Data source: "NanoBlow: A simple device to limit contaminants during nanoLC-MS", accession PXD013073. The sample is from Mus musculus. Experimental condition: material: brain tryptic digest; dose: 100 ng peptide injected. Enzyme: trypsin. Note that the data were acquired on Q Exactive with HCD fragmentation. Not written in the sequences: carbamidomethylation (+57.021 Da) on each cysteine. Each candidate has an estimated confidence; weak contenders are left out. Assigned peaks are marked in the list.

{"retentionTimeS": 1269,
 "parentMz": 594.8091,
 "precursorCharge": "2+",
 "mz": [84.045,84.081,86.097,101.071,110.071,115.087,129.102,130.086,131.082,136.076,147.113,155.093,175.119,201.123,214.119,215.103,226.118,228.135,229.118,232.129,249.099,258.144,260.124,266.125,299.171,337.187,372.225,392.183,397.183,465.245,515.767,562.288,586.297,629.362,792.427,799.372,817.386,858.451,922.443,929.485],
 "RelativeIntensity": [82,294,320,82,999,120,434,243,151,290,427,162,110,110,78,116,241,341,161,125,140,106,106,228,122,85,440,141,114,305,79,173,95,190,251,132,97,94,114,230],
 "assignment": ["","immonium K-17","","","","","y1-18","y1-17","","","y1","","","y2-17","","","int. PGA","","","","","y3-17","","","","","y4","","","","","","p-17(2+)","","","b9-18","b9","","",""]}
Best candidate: KGFDGTPGGPGAK (tentative, 60%) or another sequence or form (tentative, 40%)
Measured neutral mass: 1187.604 Da